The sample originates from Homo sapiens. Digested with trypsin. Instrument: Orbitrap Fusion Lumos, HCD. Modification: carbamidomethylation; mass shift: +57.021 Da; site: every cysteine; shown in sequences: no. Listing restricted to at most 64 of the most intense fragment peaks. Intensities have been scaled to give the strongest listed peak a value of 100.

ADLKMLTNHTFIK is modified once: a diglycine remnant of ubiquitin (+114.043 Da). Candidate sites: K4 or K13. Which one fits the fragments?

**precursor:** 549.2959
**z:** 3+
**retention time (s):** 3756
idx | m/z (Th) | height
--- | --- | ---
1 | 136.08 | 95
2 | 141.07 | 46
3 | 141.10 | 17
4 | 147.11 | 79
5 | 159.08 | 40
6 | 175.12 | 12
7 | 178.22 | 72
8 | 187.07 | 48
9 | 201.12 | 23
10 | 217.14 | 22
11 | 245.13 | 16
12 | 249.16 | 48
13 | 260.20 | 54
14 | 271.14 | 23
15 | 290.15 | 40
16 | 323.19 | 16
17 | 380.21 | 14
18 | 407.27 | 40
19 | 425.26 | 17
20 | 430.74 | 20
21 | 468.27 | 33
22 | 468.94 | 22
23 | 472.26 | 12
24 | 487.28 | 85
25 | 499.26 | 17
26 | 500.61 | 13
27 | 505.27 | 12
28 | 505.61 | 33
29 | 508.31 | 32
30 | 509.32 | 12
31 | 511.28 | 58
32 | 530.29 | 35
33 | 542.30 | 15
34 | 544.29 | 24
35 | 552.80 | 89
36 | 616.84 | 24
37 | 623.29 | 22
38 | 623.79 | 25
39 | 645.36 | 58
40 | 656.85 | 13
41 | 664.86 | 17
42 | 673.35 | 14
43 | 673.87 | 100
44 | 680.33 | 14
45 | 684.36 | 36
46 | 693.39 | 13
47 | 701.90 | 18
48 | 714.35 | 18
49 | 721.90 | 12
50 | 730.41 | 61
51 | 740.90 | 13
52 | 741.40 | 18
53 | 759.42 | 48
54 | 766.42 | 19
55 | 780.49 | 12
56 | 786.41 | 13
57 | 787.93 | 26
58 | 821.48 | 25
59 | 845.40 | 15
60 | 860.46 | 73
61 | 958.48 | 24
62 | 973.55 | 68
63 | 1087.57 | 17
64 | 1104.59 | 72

Fits K4, not K13: y1 at 147.11, y8²⁺ at 487.28 and y9²⁺ at 552.80. K4 carries the modification: ADLK[GG]MLTNHTFIK.

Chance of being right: 0.99
Peak annotations: 147.11 is y1, 159.08 is a2, 187.07 is b2, 217.14 is internal ML-CO, 245.13 is internal ML, 260.20 is y2, 323.19 is y5²⁺, 380.21 is y6²⁺, 407.27 is y3, 430.74 is y7²⁺, 487.28 is y8²⁺, 499.26 is internal HTFI, 508.31 is y4, 542.30 is b4, 544.29 is y9-NH3²⁺, 552.80 is y9²⁺, 645.36 is y5, 664.86 is y10-H2O²⁺, 673.87 is y10²⁺, 721.90 is y11-NH3²⁺, 730.41 is y11²⁺, 741.40 is y6-H2O, 759.42 is y6, 786.41 is b6, 787.93 is y12²⁺, 860.46 is y7, 973.55 is y8, 1087.57 is y9-NH3, 1104.59 is y9